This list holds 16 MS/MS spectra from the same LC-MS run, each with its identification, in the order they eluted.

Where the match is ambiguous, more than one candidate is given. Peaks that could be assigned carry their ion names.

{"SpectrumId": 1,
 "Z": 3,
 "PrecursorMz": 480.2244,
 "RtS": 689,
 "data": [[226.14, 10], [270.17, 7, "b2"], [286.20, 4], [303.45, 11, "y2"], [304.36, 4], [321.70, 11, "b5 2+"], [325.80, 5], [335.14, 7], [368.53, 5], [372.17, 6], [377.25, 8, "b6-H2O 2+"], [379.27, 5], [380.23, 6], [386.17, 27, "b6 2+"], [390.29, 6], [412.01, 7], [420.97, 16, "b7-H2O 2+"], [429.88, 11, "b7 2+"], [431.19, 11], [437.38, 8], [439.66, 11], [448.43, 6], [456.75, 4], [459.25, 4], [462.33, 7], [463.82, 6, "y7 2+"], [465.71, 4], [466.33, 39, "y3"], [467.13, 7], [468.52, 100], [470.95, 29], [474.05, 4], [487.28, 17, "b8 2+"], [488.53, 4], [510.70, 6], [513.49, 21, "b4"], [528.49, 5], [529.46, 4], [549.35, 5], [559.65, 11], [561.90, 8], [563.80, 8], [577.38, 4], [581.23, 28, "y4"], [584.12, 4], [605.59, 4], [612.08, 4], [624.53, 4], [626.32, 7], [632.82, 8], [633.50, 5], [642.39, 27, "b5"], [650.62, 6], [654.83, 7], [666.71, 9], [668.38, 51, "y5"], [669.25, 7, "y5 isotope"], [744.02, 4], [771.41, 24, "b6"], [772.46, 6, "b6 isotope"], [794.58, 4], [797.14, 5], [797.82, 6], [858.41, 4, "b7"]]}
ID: IRNEEESDYQR - 0.99
Order taken from the database: I1-R2, N3-E4, Q10-R11

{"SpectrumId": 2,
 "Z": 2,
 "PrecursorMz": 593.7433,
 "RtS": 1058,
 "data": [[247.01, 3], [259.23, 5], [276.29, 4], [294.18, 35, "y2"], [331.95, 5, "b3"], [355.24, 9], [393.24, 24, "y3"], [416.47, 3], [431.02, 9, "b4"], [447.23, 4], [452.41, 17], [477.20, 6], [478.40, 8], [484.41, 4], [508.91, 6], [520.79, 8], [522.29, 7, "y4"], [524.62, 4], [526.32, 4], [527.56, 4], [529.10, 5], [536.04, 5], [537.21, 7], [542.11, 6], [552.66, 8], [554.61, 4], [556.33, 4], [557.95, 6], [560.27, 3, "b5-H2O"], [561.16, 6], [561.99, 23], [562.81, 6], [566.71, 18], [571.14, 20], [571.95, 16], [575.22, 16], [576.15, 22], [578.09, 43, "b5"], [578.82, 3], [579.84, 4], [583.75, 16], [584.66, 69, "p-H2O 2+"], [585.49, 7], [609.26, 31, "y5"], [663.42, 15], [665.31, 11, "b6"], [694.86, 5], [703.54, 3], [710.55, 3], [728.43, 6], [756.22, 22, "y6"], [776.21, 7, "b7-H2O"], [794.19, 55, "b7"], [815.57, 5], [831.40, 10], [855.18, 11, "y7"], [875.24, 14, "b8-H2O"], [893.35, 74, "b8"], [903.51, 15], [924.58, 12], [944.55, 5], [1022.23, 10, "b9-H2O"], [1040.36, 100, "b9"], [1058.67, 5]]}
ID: MAEVM[Oxidation]SEVM[Oxidation]Q - 0.99
Order taken from the database: M1-E3

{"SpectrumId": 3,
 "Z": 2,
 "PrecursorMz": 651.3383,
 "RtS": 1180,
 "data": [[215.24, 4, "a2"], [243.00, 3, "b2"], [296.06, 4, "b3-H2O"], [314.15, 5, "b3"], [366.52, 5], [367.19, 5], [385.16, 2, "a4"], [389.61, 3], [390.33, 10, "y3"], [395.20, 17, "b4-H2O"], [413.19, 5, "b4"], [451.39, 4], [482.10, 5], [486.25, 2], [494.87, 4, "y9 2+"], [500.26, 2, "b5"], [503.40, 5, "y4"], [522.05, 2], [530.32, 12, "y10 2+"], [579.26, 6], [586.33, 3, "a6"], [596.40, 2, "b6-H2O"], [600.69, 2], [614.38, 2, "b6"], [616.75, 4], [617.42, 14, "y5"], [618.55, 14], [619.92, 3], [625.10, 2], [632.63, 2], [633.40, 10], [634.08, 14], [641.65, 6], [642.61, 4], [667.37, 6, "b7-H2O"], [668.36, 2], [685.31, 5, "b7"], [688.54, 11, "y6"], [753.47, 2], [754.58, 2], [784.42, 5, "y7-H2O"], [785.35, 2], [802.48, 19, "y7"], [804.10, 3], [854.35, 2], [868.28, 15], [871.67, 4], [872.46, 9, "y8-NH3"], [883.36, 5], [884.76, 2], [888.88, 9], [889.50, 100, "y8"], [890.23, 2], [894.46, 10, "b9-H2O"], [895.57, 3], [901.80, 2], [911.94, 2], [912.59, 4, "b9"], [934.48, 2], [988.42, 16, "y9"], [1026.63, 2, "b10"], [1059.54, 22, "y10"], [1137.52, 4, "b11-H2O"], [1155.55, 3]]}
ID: EIAVSNANLNEK - 0.99
Order taken from the database: E1-I2, E11-K12

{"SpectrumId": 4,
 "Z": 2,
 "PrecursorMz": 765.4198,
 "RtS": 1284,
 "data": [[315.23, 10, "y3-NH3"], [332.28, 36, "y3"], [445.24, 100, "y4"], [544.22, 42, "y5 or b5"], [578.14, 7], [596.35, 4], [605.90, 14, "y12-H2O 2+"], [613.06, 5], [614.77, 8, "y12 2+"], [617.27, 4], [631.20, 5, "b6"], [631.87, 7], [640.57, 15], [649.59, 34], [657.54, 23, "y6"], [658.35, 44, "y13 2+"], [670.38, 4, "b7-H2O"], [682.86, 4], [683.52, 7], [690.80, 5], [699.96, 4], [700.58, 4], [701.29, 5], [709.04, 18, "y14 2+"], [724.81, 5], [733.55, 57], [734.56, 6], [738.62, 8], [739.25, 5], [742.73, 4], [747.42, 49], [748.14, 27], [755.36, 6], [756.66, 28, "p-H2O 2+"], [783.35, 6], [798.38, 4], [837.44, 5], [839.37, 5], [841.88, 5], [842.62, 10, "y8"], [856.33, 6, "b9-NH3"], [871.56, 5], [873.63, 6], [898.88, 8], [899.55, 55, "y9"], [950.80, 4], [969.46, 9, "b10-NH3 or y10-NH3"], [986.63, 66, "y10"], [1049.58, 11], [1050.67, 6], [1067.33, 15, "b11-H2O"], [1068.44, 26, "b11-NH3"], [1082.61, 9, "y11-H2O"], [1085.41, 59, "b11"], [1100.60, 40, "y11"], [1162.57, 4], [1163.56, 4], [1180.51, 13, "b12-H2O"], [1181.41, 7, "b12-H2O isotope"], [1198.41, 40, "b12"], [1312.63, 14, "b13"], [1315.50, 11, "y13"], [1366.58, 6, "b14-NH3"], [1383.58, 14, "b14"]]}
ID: ITSQNSGGQLVINAK - 0.99
Order taken from the database: G8-Q9, L10-V11

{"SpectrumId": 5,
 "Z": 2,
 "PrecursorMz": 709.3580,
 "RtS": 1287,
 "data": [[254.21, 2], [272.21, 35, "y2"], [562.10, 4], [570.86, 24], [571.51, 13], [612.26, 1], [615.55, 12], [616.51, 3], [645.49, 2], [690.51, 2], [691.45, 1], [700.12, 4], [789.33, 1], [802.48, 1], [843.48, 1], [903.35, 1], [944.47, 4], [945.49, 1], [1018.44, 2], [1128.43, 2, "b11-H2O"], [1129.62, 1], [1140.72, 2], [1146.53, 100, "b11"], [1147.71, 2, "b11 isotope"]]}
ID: KSLGENPSAFDPR - 0.90
Order taken from the database: K1-D11, P12-R13

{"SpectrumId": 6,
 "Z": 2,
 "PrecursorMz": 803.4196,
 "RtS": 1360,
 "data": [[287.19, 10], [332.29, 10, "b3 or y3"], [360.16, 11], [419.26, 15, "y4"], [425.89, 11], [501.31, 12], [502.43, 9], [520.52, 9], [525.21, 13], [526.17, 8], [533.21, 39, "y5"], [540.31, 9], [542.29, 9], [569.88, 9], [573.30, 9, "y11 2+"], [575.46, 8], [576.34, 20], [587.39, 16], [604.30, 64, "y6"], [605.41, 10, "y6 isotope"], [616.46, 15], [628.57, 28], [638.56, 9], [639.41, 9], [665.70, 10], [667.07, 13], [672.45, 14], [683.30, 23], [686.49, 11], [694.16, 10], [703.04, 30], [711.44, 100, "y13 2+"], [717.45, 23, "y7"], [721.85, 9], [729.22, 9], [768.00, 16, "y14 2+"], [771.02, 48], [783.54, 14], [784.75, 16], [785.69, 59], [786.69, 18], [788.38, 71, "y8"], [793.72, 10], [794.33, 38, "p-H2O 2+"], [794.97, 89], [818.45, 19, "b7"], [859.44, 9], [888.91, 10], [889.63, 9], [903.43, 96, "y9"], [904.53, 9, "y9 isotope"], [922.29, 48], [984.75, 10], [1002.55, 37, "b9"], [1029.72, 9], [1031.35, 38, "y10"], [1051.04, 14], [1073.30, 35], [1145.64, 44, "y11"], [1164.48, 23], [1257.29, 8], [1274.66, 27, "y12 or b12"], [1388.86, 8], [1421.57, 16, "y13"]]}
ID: ALFENKDALANSNAK - 0.99
Order taken from the database: F3-E4, S12-K15

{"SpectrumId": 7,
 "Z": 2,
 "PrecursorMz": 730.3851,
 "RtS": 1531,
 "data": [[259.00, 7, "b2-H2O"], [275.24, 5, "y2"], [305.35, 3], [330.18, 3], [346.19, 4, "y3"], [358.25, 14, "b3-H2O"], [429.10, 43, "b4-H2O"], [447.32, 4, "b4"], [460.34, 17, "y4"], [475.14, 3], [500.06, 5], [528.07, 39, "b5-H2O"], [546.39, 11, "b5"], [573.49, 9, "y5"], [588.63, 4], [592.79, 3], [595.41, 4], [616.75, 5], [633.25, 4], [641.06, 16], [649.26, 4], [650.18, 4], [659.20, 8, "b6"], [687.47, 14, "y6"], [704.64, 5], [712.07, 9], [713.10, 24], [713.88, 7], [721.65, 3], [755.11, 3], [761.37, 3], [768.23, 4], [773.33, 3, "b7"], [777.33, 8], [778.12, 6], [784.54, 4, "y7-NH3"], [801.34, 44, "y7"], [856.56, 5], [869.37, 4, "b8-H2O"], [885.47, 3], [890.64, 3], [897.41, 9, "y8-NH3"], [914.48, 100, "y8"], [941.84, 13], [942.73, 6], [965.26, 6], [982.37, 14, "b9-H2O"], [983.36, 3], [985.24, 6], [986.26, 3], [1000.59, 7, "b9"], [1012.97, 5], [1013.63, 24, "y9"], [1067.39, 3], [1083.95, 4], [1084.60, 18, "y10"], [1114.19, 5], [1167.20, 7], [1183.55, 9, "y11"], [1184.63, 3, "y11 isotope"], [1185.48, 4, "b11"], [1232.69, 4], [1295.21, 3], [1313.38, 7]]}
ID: EM[Oxidation]VAVLNNINAQK - 0.99
Order taken from the database: E1-M2, Q12-K13

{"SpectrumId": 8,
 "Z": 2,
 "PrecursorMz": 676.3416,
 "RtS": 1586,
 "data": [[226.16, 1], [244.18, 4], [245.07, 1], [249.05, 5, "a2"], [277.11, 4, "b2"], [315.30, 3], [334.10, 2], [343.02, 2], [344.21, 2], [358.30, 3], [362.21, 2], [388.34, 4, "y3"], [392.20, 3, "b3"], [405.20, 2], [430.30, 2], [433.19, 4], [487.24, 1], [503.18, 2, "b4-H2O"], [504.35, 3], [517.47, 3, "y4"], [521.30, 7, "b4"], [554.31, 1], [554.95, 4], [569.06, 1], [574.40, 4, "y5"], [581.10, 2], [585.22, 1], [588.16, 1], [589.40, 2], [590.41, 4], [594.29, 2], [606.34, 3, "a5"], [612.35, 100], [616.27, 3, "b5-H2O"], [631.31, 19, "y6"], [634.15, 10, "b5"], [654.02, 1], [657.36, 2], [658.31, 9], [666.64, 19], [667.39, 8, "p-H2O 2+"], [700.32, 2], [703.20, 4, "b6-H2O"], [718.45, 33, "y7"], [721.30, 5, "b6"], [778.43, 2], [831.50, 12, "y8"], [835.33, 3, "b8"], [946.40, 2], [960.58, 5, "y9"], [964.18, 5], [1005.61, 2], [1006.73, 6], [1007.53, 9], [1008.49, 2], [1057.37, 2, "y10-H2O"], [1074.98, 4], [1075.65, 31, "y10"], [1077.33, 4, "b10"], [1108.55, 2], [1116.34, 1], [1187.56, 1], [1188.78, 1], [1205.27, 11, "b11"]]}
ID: YIDELSGGELQK - 0.99
Order taken from the database: Y1-I2

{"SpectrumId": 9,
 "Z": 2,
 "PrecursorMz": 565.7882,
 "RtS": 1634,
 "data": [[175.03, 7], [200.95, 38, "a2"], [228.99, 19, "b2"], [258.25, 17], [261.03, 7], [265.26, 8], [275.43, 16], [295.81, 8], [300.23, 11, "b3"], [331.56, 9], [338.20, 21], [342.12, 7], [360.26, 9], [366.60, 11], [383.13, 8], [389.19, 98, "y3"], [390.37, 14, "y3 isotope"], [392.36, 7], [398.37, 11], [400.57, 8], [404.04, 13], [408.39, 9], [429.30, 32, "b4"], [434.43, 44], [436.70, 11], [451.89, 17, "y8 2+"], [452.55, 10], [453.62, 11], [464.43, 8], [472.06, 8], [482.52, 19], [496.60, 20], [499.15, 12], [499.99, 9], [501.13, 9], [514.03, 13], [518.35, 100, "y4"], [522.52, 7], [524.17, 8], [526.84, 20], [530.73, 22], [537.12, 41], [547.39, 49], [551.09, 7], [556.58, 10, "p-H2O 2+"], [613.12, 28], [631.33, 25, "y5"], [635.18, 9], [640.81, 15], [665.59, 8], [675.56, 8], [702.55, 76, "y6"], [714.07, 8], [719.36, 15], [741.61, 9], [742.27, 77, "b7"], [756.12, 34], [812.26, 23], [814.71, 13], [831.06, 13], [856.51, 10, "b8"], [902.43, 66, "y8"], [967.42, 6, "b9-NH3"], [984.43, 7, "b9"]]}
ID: DIAEALENQK - 0.99
Order taken from the database: D1-I2

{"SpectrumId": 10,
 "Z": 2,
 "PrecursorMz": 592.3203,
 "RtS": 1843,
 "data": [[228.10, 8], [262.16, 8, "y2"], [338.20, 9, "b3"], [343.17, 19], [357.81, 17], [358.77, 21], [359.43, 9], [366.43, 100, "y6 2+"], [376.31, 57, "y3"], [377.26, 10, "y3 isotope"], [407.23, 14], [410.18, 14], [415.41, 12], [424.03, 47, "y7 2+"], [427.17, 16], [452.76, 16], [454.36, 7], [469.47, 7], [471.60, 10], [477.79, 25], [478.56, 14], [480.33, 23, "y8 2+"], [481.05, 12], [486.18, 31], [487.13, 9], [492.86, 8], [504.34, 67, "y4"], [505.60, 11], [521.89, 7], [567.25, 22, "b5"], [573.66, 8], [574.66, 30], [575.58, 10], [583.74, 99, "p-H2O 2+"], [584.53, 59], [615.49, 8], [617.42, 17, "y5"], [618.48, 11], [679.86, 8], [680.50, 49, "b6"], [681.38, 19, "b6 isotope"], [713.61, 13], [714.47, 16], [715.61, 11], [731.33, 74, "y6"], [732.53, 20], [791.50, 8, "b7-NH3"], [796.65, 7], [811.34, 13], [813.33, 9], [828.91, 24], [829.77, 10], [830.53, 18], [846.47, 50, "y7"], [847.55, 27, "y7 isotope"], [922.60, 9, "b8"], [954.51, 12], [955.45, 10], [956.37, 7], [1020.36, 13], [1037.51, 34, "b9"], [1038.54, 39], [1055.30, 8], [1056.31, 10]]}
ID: [Gln->pyro-Glu]-QLLDNLKNDK - 0.99
Order taken from the database: Q1-L2

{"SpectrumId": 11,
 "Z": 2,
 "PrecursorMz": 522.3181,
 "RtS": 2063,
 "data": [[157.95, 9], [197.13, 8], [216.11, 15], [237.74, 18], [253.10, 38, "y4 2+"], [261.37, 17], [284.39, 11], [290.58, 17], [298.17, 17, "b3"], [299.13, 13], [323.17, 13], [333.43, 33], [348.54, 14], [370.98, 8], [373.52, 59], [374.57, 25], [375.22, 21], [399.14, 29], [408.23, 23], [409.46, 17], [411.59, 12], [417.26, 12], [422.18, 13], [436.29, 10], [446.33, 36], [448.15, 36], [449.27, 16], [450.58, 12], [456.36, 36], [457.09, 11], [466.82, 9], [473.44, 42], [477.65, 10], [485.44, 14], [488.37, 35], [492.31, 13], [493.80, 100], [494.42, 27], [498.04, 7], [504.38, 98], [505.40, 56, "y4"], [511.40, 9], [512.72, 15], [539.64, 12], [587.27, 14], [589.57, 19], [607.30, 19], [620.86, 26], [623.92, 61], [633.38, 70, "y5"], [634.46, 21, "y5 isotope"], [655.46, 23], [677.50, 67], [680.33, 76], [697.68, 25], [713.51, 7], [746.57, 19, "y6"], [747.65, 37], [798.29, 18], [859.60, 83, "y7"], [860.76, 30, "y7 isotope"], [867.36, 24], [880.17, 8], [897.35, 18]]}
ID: LALIQMQVK - 0.99
Order taken from the database: L1-A2, M6-K9

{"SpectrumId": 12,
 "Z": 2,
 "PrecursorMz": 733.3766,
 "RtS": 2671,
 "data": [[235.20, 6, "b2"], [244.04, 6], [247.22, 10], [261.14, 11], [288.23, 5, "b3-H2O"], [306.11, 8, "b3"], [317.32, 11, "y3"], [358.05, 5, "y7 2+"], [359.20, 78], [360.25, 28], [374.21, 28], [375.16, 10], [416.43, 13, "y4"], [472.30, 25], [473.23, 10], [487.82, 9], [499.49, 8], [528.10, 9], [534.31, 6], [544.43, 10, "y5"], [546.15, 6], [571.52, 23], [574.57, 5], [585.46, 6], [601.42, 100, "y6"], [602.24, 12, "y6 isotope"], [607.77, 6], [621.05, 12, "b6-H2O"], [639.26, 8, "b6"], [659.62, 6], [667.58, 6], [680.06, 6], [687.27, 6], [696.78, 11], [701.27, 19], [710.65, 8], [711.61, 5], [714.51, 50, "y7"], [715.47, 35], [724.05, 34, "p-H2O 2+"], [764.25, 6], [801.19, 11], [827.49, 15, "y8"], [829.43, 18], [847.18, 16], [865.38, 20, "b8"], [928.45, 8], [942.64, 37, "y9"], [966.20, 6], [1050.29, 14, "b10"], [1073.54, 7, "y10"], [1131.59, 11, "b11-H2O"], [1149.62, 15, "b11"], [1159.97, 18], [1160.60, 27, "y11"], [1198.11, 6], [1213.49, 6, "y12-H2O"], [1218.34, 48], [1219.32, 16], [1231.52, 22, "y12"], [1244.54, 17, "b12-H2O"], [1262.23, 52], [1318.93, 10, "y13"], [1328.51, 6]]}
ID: M[Oxidation]SASMDLIGQVLGK - 0.99
Order taken from the database: L12-K14

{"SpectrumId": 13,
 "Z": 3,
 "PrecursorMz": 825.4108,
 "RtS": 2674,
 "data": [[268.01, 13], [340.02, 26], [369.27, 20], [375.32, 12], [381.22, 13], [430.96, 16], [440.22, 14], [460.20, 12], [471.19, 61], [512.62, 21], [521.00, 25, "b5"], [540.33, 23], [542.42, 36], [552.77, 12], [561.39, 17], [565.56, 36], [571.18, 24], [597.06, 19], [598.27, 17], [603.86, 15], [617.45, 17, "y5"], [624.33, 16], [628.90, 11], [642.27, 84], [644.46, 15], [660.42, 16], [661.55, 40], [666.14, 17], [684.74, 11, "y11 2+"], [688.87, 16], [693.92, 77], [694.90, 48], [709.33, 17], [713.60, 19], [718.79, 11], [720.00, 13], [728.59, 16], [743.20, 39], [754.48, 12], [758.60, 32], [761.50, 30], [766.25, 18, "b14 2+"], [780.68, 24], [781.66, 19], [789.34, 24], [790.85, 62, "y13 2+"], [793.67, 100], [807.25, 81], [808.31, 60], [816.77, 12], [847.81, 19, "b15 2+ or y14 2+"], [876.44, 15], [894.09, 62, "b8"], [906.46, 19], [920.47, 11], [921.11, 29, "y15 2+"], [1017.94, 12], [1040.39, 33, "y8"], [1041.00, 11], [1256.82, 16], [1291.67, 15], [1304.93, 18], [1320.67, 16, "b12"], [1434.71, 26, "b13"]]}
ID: TNTM[Oxidation]GIM[Oxidation]IPDITNPYYTEIVR - 0.90
Order taken from the database: T1-G5, M7-I8, P9-D10, I11-T12, T17-R21

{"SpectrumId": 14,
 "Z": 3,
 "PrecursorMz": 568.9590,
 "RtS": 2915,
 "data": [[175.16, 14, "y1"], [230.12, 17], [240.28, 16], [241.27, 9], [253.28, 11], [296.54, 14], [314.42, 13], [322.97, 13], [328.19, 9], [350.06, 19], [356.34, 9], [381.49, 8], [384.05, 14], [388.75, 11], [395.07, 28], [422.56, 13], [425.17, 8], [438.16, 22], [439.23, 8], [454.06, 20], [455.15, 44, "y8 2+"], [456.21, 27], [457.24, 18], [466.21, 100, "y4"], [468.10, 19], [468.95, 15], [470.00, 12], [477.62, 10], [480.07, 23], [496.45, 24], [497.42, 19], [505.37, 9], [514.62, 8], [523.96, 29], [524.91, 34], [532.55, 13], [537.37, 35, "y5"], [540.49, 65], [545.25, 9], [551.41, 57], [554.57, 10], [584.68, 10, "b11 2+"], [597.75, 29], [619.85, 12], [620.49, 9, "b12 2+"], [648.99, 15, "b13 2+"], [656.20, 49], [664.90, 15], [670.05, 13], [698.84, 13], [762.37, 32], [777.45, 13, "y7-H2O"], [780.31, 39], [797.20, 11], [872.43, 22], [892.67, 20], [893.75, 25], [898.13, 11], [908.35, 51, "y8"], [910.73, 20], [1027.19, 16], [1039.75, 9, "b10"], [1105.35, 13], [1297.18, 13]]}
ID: GLDNLNAVLEEAGFSR - 0.90
Order taken from the database: G1-V8, L9-E10, F14-S15

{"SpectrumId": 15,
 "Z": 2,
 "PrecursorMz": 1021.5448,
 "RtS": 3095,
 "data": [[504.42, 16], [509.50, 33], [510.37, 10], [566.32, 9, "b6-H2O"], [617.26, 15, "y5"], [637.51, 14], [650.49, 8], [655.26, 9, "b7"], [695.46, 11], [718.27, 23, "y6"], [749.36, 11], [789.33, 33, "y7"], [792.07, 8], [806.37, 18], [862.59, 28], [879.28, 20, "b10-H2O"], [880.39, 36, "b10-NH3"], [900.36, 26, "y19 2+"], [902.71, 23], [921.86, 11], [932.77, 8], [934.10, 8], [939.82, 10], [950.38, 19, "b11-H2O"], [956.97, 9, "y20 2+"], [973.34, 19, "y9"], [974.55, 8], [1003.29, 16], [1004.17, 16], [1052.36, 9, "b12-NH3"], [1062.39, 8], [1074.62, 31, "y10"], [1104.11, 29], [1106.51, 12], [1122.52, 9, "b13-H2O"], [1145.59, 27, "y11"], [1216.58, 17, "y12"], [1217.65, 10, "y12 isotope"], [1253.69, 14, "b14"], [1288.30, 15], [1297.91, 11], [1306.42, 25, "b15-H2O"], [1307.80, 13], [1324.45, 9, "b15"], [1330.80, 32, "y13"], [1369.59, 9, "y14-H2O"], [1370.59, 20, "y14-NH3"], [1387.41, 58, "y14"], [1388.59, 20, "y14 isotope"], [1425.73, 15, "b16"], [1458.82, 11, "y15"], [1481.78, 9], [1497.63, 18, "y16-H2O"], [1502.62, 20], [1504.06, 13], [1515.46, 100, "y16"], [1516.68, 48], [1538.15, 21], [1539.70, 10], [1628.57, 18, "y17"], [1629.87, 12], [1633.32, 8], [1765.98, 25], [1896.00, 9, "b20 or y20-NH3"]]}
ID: EIGNIGAGNAATALATILDEK - 0.99
Order taken from the database: G3-N4, A13-L14, I17-K21

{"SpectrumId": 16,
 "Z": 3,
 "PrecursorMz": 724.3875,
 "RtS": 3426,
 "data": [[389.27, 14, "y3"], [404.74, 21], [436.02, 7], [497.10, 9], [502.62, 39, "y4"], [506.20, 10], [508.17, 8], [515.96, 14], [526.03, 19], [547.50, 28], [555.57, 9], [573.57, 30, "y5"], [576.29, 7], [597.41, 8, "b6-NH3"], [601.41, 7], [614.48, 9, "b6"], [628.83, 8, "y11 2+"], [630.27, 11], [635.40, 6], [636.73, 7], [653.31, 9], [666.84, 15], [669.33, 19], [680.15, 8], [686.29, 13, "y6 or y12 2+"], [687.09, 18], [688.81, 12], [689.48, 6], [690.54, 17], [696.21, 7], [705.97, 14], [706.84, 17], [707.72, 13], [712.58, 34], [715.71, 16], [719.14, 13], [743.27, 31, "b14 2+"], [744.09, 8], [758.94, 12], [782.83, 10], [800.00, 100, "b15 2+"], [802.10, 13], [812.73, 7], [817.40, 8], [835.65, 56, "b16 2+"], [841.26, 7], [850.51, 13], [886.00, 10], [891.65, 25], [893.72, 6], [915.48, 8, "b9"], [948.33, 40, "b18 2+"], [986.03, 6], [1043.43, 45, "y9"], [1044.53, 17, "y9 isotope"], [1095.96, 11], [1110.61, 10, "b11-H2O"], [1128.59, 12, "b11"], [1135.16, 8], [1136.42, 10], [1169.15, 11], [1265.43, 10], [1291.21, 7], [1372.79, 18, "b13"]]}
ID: ITTAQVDADNVDELIALIEK - 0.90
Order taken from the database: I1-V6, D7-D9, N10-V11, D12-E13, E19-K20

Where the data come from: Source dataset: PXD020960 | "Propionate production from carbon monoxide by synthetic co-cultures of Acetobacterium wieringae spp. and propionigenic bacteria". Organisms in this study: Acetobacterium wieringae and Anaerotignum neopropionicum DSM 3847. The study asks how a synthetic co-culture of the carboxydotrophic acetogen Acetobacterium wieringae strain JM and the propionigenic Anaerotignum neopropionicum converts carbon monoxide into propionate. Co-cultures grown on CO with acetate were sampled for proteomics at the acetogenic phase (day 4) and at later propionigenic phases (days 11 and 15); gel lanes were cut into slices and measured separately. Protease for the digest: trypsin. The peptide ions were fragmented by CID; the mass spectrometer was LTQ Orbitrap. Fragment masses are of low resolution, good to about 0.5 m/z.